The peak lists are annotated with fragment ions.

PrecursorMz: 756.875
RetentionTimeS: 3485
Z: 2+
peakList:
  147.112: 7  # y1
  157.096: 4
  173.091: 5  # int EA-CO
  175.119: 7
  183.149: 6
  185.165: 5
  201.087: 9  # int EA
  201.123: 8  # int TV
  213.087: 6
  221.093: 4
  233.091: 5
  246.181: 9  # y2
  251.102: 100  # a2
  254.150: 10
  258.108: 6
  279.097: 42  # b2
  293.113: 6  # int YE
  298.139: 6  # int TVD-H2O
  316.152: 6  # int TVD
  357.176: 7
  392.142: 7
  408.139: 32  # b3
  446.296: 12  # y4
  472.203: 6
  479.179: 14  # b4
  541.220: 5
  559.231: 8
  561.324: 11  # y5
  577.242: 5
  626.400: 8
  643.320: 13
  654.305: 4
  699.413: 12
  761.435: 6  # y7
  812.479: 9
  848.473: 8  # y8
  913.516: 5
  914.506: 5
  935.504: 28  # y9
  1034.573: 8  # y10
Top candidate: DYEAVSSTVDSIVK, probability 99%
Formula: C65H105N15O26
Calculated monoisotopic mass: 1511.7355 Da
Share of listed intensity explained: 68%
Protein's organism: Madurella mycetomatis
Observed mass: 1511.735 Da
Specificity: one end was not made by the enzyme
Stretches of unproven order: D1-Y2, T8-V9, S11-I12

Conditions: Organism(s): Madurella mycetomatis. Sample details: strain: MM55; material: mycelia; treatment: iron limitation; time: 7 days; medium: iron-deplete yeast nitrogen base with glucose and glutamine, pH 6.5; extract: SDS lysate, FASP tryptic digest. Proteins were digested with trypsin. Which instrument and fragmentation? Q Exactive and HCD.